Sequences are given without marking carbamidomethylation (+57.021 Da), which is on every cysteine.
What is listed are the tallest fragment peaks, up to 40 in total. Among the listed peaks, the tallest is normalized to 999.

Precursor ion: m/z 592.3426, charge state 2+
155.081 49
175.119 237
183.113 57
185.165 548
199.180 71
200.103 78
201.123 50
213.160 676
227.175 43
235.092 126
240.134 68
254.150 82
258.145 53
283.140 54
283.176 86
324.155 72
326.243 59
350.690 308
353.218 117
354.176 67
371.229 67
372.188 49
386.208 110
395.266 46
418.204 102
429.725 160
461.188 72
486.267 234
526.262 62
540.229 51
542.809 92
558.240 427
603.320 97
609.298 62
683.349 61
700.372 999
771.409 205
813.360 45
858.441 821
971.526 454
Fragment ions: 175.119 y1+ +R; 418.204 y4+ +GAD; 603.320 y6+ +GK; 700.372 y7+ +P; 350.690 y7++; 771.409 y8+ +A; 386.208 y8++; 858.441 y9+ +S; 429.725 y9++; 971.526 y10+ +I; 486.267 y10++; 542.809 y11++ +L; 213.160 b2+ +VL; 326.243 b3+ +I; 683.349 y7-NH3+; 395.266 b4-H2O+; 185.165 a2+; 155.081 int. PG; 183.113 int. IS-H2O; 199.180 int. LI-CO; 201.123 int. IS; 227.175 int. LI; 283.176 int. PGK; 526.262 int. PGKGAD
Match: VLISAPGKGADR
Confidence: 0.99
Elemental formula: C51H90N16O16; Mass error: -1.2 ppm; Taxon: Ruegeria pomeroyi; Observed mass: 1182.671 Da
Another precursor seems to contribute: AGAATPSAPPESE, charge 2, m/z 592.77; its peaks: 200.103 b3+; 235.092 y2+; 372.188 b5+; 461.188 y4+; 558.240 y5+; 813.360 y8+

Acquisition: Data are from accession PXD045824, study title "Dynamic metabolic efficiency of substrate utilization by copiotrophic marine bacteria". The study's record names Alteromonas macleodii and Ruegeria pomeroyi DSS-3. Recorded for this sample: strain: DSS-3; material: cells; medium: glucose + acetate. Protein digestion was performed with trypsin. Instrument: Orbitrap Fusion.